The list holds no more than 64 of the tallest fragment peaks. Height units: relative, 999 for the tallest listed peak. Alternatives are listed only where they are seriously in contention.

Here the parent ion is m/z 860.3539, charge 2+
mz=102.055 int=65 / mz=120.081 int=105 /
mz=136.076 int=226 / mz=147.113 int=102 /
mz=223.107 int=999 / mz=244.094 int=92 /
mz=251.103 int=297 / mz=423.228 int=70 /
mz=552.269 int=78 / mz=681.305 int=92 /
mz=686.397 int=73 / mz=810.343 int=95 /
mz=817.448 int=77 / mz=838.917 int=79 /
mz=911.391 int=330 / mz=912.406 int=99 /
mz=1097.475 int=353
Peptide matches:
- SYEDQWTEEEFEK (0.99)
Modified residues: none
Elemental formula: C76H102N16O30
Calculated mass: 1718.6948 Da
Matched intensity: 90%
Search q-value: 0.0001
Measured neutral mass: 1718.693 Da
Matched peaks: 102.055 -> imm. E | 120.081 -> imm. F | 136.076 -> imm. Y | 147.113 -> y1 | 223.107 -> a2 | 244.094 -> internal DQ | 251.103 -> b2 | 423.228 -> y3 | 552.269 -> y4 | 681.305 -> y5 | 810.343 -> y6 | 911.391 -> y7 | 1097.475 -> y8

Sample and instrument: Proteolytic enzyme: trypsin. MS instrument: Q Exactive.